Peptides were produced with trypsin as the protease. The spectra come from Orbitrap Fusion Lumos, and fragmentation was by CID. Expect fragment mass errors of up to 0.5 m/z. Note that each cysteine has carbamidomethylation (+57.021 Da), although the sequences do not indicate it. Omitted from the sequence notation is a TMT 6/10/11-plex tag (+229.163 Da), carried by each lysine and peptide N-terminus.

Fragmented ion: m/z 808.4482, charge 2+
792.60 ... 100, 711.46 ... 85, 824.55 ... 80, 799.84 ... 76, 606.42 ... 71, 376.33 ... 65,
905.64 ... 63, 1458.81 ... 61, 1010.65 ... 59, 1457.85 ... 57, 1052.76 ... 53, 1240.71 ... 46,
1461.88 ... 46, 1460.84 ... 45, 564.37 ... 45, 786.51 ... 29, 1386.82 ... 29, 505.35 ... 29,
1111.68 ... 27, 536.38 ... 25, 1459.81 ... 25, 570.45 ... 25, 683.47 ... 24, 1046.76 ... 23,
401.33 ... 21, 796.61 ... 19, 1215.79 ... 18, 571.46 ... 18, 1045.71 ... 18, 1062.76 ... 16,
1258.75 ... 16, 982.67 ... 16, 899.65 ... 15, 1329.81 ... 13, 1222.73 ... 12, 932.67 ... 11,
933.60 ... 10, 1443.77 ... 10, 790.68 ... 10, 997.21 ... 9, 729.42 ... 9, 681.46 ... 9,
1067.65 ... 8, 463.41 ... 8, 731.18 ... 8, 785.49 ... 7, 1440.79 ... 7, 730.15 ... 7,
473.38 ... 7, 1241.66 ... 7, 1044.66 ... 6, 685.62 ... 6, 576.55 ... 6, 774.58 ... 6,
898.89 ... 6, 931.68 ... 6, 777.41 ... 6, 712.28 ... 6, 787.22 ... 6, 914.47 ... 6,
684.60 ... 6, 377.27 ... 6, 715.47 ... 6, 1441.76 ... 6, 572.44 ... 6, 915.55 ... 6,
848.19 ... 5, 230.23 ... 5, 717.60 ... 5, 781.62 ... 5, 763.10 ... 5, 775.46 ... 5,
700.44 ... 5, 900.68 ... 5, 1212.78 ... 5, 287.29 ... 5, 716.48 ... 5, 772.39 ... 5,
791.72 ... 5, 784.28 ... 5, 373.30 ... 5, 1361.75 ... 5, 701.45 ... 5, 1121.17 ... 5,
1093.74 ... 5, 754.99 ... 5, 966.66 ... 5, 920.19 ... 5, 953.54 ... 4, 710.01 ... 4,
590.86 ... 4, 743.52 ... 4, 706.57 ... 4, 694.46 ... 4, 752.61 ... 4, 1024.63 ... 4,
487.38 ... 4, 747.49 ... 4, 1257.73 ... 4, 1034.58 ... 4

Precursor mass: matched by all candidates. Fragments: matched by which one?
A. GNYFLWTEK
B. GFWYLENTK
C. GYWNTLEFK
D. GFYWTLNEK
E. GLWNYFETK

A, GNYFLWTEK.

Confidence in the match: 0.99
Peak labels: 287.29 is b1; 373.30 is a2; 376.33 is y1; 377.27 is y1 isotope; 401.33 is b2; 487.38 is y2-H2O; 505.35 is y2; 536.38 is a3; 564.37 is b3; 606.42 is y3; 683.47 is a4; 694.46 is b4-NH3; 711.46 is b4; 712.28 is b4 isotope; 774.58 is y4-H2O; 792.60 is y4; 799.84 is prec-H2O++; 824.55 is b5; 905.64 is y5; 982.67 is a6; 1010.65 is b6; 1034.58 is y6-H2O; 1052.76 is y6; 1093.74 is b7-H2O; 1111.68 is b7; 1215.79 is y7; 1222.73 is b8-H2O; 1240.71 is b8; 1241.66 is b8 isotope; 1329.81 is y8